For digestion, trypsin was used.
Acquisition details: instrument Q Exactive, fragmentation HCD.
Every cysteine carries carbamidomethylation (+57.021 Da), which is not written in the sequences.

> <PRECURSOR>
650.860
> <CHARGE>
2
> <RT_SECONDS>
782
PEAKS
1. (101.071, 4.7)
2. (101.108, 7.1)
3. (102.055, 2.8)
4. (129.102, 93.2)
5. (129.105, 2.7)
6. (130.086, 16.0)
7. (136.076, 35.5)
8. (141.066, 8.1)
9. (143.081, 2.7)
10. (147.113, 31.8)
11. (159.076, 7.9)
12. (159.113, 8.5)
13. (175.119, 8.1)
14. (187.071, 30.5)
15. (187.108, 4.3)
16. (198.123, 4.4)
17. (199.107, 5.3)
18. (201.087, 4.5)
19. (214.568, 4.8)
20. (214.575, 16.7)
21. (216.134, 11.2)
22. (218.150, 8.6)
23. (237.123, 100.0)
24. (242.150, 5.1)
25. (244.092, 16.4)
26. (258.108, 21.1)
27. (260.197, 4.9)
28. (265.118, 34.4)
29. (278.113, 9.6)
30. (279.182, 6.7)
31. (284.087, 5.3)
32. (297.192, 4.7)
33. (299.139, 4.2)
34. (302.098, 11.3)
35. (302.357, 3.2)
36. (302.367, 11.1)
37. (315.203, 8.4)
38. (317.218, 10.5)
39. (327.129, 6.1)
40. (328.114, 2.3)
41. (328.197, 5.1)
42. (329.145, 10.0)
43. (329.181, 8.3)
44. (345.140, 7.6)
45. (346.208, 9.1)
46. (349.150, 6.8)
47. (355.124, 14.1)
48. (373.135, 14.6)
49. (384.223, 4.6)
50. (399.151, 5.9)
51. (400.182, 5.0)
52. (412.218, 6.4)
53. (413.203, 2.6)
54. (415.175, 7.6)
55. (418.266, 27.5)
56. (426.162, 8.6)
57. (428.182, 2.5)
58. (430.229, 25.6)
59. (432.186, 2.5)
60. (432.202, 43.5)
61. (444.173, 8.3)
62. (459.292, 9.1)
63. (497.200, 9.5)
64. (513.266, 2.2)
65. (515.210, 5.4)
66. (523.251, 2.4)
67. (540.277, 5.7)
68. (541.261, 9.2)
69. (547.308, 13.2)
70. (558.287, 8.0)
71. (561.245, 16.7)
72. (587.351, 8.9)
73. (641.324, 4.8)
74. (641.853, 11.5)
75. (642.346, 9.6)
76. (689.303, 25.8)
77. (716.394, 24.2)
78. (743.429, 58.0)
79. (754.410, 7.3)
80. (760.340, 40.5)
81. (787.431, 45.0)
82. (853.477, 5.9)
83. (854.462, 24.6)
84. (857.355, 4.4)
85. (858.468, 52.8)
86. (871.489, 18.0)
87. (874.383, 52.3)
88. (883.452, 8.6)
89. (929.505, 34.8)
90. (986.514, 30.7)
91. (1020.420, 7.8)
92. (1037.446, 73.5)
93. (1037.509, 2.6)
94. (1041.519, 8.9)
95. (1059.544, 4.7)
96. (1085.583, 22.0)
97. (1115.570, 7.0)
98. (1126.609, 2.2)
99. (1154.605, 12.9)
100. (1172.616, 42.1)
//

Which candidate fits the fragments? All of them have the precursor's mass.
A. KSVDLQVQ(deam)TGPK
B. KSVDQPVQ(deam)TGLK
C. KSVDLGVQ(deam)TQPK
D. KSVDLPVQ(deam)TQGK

B
Count the b and y ions that match: 9 for A, 18 for B, 10 for C and 9 for D.

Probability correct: 99%
Peak labels: 147.113 [y_1]; 260.197 [y_2]; 317.218 [y_3]; 418.266 [y_4]; 547.308 [y_5]; 743.429 [y_7]; 871.489 [y_8]; 986.514 [y_9]; 1085.583 [y_10]; 1172.616 [y_11]; 216.134 [b_2]; 315.203 [b_3]; 430.229 [b_4]; 558.287 [b_5]; 754.410 [b_7]; 883.452 [b_8]; 1041.519 [b_10]; 1154.605 [b_11]; 129.102 [y_1-H2O]; 130.086 [y_1-NH3]; 853.477 [y_8-H2O]; 854.462 [y_8-NH3]; 198.123 [b_2-H2O]; 199.107 [b_2-NH3]; 297.192 [b_3-H2O]; 412.218 [b_4-H2O]; 413.203 [b_4-NH3]; 540.277 [b_5-H2O]; 541.261 [b_5-NH3]; 101.108 [a_1]; 1126.609 [a_11]; 641.853 [p-H2O++]; 642.346 [p-NH3++]; 101.071 [imm Q]